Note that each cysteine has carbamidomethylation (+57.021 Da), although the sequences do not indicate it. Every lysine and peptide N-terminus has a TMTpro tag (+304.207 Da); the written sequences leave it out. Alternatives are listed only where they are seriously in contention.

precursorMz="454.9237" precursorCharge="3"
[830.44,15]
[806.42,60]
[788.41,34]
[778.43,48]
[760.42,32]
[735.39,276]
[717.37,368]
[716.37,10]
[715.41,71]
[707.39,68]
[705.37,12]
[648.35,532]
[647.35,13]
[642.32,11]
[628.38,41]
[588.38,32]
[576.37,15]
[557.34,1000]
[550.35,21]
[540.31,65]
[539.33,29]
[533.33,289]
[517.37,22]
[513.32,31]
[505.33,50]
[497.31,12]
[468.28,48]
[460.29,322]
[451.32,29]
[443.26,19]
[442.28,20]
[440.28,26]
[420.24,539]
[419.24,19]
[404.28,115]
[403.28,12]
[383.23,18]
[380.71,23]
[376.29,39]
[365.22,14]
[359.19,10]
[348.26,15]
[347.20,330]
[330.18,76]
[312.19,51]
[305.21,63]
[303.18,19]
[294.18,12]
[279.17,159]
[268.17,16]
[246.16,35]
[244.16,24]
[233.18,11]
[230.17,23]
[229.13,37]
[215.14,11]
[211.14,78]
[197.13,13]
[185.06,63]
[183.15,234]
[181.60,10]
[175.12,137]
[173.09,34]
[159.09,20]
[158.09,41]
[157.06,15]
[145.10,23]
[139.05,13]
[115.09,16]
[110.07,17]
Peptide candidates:
1. DIDSAPITAR, 0.99
Modifications: only the fixed ones
Elemental formula: C52[13C]7H100N14[15N]2O20
Theoretical neutral mass: 1361.7475 Da
Precursor mass error: +1.3 ppm
Cleavages seen: 9 of 9
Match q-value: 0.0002
Organism: Mus musculus
Neutral mass: 1361.749 Da
Stretches of unproven order: none
Identified fragments: y1 at 175.12; y2 at 246.16; y3 at 347.20; y4 at 460.29; y5 at 557.34; y5^2+ at 279.17; y6 at 628.38; y7 at 715.41; y8 at 830.44; b1 at 420.24; b2 at 533.33; b3 at 648.35; b4 at 735.39; b5 at 806.42; y1-NH3 at 158.09; y2-NH3 at 229.13; y3-NH3 at 330.18; y4-H2O at 442.28; y4-NH3 at 443.26; y5-H2O at 539.33; y5-NH3 at 540.31; b4-H2O at 717.37; b5-H2O at 788.41; a2 at 505.33; a4 at 707.39; a5 at 778.43; int(TA-CO) at 145.10; int(TA) at 173.09; int(PI-CO) at 183.15; int(IT-H2O) at 197.13; int(PI) at 211.14; int(IT) at 215.14; int(PIT-H2O) at 294.18; int(PIT) at 312.19; int(APIT) at 383.23; whole tag at 305.21

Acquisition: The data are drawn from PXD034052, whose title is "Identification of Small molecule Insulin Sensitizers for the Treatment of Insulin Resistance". organism=Mus musculus. Digestion of the proteins employed trypsin. MS/MS on Orbitrap Eclipse, fragmentation by HCD.